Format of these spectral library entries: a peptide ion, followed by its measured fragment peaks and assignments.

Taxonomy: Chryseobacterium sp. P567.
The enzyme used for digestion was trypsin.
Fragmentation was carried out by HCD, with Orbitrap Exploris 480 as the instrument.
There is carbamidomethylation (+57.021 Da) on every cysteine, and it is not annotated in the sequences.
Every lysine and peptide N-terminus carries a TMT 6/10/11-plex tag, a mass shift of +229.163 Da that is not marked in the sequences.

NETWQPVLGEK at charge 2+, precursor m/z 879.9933
```
110.07/59;
159.09/16 [imm(W)];
169.13/25 [int(PV-CO)];
173.15/22;
175.16/26;
176.16/27;
188.16/31;
197.13/17 [int(PV)];
202.08/121;
230.17/466 [whole tag];
247.20/30;
248.18/22;
316.22/41 [a1];
344.21/155 [b1];
376.28/310 [y1];
445.26/105 [a2];
473.26/305 [b2];
505.32/78 [y2];
530.27/36;
546.31/72 [a3];
556.29/37 [b3-H2O];
562.34/421 [y3];
574.30/376 [b3];
675.42/302 [y4];
714.43/41;
716.36/35;
732.39/139 [a4];
742.37/55 [b4-H2O];
759.38/42;
760.38/320 [b4];
774.49/64 [y5];
777.41/119;
825.45/16;
844.41/34;
853.53/27 [y6-H2O];
857.98/44;
860.45/190 [a5];
870.43/25 [b5-H2O];
870.54/16;
870.99/102 [prec-H2O++];
871.55/1000 [y6];
871.98/62;
888.44/743 [b5];
981.59/42 [y7-H2O];
982.58/123 [y7-NH3];
985.50/40 [b6];
999.60/135 [y7];
1056.57/39 [a7];
1084.56/161 [b7];
1169.65/17 [a8];
1185.68/115 [y8];
1197.64/113 [b8];
1254.67/42 [b9];
1286.73/90 [y9];
1383.71/63 [b10];
1401.72/26;
1415.77/46 [y10];
1529.81/50;
1583.84/32;
1584.83/40;
1600.85/90;
1601.85/275;
1604.86/83;
1605.89/16
```
Reliability: firm

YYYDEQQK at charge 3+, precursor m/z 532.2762
```
110.07/108;
119.05/27;
136.08/831 [imm(Y)];
175.16/34;
185.06/37;
195.08/27;
202.08/172;
212.10/35;
217.08/61 [int(DE-CO)];
230.17/476 [whole tag];
240.10/151 [int(EQ-H2O)];
243.67/60;
244.16/89 [y2-NH3++];
245.08/120 [int(DE)];
248.18/54;
258.11/24 [int(EQ)];
264.65/26;
279.10/54 [int(YD)];
290.67/21;
299.18/35;
299.67/124;
307.69/132;
313.24/31;
330.27/24;
351.13/25;
355.19/53;
365.24/115 [a1];
368.74/30;
374.22/22;
375.27/29;
376.28/985 [y1];
382.69/35;
382.73/52;
386.26/21;
393.23/455 [b1];
418.25/28;
431.29/21;
445.26/31;
457.28/27;
486.32/59 [y2-H2O];
487.31/331 [y2-NH3];
503.33/22;
504.33/648 [y2];
528.30/142 [a2];
544.33/37;
555.30/22;
556.30/909 [b2];
598.34/82;
615.37/243 [y3-NH3];
632.39/119 [y3];
691.37/123 [a3];
719.36/357 [b3];
726.40/71;
736.39/43;
743.42/24 [y4-H2O];
762.40/40;
833.38/41;
834.39/1000 [b4];
851.41/23;
935.43/81 [a5];
962.44/24;
963.43/192 [b5];
980.46/36;
1091.49/27 [b6]
```
Reliability: firm

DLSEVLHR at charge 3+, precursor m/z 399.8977
```
110.07/223 [imm(H)];
112.09/34 [imm(R-NH3)];
116.07/26;
155.09/25;
156.08/39;
156.59/154 [y2++];
157.11/31 [y1-H2O];
158.09/51 [y1-NH3];
166.06/33;
175.12/603 [y1];
180.09/19;
183.11/32 [int(LS-H2O)];
185.16/60;
189.09/18 [int(SE-CO)];
199.07/59 [int(SE-H2O)];
201.12/28 [int(LS)];
202.08/216;
213.13/123 [y3++];
215.65/17;
217.08/30 [int(SE)];
223.15/33 [int(LH-CO)];
230.17/44 [whole tag];
234.12/29;
250.16/35;
251.15/107 [int(LH)];
252.15/69;
262.67/60 [y4++];
264.15/52;
273.21/39;
277.14/45;
278.12/34;
294.17/67 [y2-H2O];
295.15/141 [y2-NH3];
312.18/631 [y2];
318.18/37 [y5-H2O++];
328.68/19;
344.19/21;
345.20/579 [b1];
350.22/23 [int(VLH)];
390.22/31;
408.23/79 [y3-NH3];
425.26/968 [y3];
430.29/158 [a2];
458.28/511 [b2];
507.30/24 [y4-NH3];
515.30/24;
517.32/85 [a3];
524.33/403 [y4];
527.30/381 [b3-H2O];
534.31/20;
544.31/20;
545.31/587 [b3];
628.35/28;
635.36/81 [y5-H2O];
644.34/21;
646.36/302 [a4];
653.37/139 [y5];
656.34/139 [b4-H2O];
673.35/33;
674.35/1000 [b4];
727.41/18;
740.40/39 [y6];
745.43/47 [a5];
773.42/156 [b5]
```
Reliability: firm